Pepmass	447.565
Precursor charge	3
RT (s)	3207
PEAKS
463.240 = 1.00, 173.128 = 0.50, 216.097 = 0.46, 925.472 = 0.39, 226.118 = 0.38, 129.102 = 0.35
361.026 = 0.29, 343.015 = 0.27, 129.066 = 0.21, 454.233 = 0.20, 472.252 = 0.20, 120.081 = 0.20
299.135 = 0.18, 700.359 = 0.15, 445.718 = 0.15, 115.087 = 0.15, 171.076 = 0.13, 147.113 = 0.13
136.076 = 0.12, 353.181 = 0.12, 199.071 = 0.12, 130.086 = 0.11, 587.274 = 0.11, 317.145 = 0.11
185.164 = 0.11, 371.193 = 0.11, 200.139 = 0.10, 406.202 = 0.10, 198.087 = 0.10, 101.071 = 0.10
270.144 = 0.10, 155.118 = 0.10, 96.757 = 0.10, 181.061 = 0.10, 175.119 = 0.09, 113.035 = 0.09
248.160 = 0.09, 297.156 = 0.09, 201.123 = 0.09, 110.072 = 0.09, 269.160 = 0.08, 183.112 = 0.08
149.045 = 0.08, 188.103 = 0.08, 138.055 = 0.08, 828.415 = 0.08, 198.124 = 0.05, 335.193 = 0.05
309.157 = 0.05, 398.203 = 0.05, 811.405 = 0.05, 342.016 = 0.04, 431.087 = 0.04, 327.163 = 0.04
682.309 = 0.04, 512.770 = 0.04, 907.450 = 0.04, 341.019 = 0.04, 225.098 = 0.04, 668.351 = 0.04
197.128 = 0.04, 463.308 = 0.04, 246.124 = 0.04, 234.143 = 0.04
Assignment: TNTVPQIDHSTK
Estimated probability: 99%
Modifications: none
Elemental formula: C56H93N17O21
Backbone bonds with an ion: 10 of 11
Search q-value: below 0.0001
Measured neutral mass: 1339.673 Da
Order not fixed by the main ion series: T1-N2
Ions assigned:
y1: 147.113
y2: 248.160
y3: 335.193
y4: 472.252
y5: 587.274
y6: 700.359
y7: 828.415
y8: 925.472
y8++: 463.240
y9++: 512.770
b2: 216.097
b3: 317.145
y1-H2O: 129.102
y1-NH3: 130.086
y4-H2O: 454.233
y7-NH3: 811.405
y7-NH3++: 406.202
y8-H2O: 907.450
b2-H2O: 198.087
b2-NH3: 199.071
b3-H2O: 299.135
b4-H2O: 398.203
a2: 188.103
internal TV-CO: 173.128
internal TV-H2O: 183.112
internal VP: 197.128
internal PQ-CO: 198.124
internal TV: 201.123
internal HS: 225.098
internal PQ: 226.118
Q immonium: 101.071
H immonium: 110.072

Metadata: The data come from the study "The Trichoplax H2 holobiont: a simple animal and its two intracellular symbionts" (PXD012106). In terms of species, the sample is from Trichoplax sp. H2. Digest: trypsin. The instrument in this experiment was Q Exactive; ions were fragmented by HCD.